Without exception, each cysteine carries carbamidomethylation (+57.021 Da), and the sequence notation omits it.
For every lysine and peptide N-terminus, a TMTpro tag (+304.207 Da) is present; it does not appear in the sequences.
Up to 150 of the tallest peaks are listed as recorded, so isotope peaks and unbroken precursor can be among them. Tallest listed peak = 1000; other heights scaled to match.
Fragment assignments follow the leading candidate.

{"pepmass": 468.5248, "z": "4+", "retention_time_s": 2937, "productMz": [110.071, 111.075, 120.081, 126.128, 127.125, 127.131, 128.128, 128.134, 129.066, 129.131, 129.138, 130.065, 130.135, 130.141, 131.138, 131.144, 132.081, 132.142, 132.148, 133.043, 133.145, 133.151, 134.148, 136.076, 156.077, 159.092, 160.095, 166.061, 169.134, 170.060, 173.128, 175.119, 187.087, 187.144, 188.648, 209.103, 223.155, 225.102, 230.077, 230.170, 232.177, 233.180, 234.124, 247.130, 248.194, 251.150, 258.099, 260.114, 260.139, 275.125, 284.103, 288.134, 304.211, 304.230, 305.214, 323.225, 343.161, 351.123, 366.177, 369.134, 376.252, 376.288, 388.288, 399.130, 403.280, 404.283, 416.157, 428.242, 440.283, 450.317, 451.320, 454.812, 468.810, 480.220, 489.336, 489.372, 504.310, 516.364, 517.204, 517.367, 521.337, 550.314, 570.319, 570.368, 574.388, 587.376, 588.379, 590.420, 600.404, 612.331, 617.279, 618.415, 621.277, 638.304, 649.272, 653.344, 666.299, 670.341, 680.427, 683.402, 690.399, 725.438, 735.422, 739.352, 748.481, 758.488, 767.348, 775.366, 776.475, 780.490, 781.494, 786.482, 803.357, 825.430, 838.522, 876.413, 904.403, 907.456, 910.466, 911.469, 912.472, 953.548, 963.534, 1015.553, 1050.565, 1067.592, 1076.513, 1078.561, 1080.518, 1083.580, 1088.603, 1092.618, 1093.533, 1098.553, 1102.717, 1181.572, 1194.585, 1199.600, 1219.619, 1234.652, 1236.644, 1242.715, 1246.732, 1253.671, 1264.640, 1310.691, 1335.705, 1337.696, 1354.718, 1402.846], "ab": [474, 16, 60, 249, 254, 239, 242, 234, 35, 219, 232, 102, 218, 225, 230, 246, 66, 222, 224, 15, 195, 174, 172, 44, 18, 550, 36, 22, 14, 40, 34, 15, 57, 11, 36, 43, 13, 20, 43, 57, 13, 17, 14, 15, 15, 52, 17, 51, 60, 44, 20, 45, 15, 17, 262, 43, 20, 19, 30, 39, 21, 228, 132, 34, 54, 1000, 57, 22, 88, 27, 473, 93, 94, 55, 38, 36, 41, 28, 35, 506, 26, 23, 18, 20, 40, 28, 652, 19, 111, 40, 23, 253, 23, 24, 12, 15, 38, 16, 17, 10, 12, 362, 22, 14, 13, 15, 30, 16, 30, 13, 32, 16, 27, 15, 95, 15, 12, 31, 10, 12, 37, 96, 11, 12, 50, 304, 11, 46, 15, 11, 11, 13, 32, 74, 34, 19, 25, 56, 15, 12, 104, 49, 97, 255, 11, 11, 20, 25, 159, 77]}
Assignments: 451.320: y1 | 588.379: y2 | 725.438: y3 | 838.522: y4 | 953.548: y5 | 1067.592: y6 | 1253.671: y7 | 1354.718: y8 | 404.283: b1 | 517.367: b2 | 618.415: b3 | 570.368: y2-H2O | 1050.565: y6-NH3 | 1236.644: y7-NH3 | 1337.696: y8-NH3 | 600.404: b3-H2O | 786.482: b4-H2O | 1015.553: b6-H2O | 376.288: a1 | 489.372: a2 | 590.420: a3 | 223.155: internal IH-CO | 230.077: internal ND | 247.130: internal HH-CO | 251.150: internal IH | 260.139: internal TW-CO | 275.125: internal HH | 288.134: internal TW | 343.161: internal NDI | 366.177: internal DIH | 416.157: internal WND | 480.220: internal NDIH | 517.204: internal TWND | 110.071: imm. H | 159.092: imm. W | 305.214: whole tag | 126.128: reporter ion | 127.125: reporter ion | 127.131: reporter ion | 128.128: reporter ion | 128.134: reporter ion | 129.131: reporter ion | 129.138: reporter ion | 130.135: reporter ion | 130.141: reporter ion | 131.138: reporter ion | 131.144: reporter ion | 132.142: reporter ion | 132.148: reporter ion | 133.145: reporter ion | 133.151: reporter ion | 134.148: reporter ion | 111.075: imm. H 13C | 160.095: imm. W 13C
Candidate: VITWNDIHHK [confident, 99%]
Mods: only the fixed ones; Chemical formula: C74[13C]14H137N19[15N]4O21; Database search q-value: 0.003; Stretches of unproven order: none

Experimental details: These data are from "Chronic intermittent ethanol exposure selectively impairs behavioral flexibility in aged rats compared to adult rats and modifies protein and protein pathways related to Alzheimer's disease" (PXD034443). The sample under study is from Rattus norvegicus. Sample details: material: hippocampus; time: young adult (8 weeks old at start); tmt mix: ethanol gavage and water gavage rats; fraction: 13. Proteolysis: trypsin. Spectrometer: Q Exactive HF.